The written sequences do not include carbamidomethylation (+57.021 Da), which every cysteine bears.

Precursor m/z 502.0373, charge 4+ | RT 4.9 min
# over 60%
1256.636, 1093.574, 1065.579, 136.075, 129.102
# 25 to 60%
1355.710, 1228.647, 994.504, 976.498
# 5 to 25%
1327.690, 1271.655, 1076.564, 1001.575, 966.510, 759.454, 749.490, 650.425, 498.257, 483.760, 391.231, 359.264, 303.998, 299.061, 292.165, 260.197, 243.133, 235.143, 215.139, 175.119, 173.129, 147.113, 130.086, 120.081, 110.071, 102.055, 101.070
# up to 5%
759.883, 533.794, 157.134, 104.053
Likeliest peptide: RSRKESYSVYVYKVLK
P(correct): 0.99
Mods: none; Explained intensity: 78%; Measured neutral mass: 2004.120 Da
Ion assignments: 147.113 -> y1; 260.197 -> y2; 359.264 -> y3; 650.425 -> y5; 749.490 -> y6; 994.504 -> b8; 1093.574 -> b9; 1256.636 -> b10; 1355.710 -> b11; 759.883 -> b12^2; 129.102 -> y1-H2O; 130.086 -> y1-NH3; 976.498 -> b8-H2O; 966.510 -> a8; 1065.579 -> a9; 1228.647 -> a10; 292.165 -> int(YK); 391.231 -> int(VYK); 102.055 -> imm. E; 136.075 -> imm. Y

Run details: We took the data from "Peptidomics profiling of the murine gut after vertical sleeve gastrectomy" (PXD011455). Derived from Mus musculus. Experimental condition: extract: 80% acetonitrile supernatant, HLB solid phase extraction, reduced and alkylated peptides. The peptides went into the measurement without being digested by a protease. Data were collected on Q Exactive.